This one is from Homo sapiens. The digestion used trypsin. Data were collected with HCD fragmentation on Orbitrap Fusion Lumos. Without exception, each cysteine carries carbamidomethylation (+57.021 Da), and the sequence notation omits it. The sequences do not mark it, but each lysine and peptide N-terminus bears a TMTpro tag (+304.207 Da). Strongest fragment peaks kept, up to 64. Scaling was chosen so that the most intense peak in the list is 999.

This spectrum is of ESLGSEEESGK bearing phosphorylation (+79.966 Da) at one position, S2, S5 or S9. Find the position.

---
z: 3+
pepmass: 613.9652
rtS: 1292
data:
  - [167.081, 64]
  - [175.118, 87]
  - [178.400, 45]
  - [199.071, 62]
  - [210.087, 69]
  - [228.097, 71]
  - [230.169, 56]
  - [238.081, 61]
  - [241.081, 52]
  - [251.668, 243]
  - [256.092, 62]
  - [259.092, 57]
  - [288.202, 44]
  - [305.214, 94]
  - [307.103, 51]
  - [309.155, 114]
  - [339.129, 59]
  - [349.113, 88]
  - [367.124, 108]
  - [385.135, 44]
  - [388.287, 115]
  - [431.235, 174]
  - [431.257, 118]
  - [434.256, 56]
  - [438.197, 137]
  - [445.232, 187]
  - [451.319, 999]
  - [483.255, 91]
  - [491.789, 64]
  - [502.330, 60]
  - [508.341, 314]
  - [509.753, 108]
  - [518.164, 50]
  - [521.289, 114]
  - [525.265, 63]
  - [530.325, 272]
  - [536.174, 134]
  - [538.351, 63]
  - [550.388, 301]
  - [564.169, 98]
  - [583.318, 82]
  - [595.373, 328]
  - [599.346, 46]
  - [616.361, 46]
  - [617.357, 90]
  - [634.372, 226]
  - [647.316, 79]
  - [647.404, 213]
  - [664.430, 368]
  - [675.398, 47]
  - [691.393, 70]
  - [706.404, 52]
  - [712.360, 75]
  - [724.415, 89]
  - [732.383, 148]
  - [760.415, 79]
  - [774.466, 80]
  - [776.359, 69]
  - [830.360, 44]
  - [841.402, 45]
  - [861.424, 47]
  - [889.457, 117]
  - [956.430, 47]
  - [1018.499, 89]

The modified site is S5, giving ESLGS[Phospho]EEESGK. For b2 at 521.289, b3 at 634.372 and b4 at 691.393, S5 gives a match and placement on S2 gives none. It is S5, and not S9, that fits y3 at 595.373 and y4 at 724.415.

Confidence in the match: 0.99
Assignments:
451.319,y1
595.373,y3
508.341,y2
634.372,b3
889.457,b6-H3PO4
521.289,b2
305.214,tag ion
724.415,y4
1018.499,b7-H3PO4
760.415,b5-H3PO4
691.393,b4
434.256,b1
706.404,y4-H2O
616.361,b3-H2O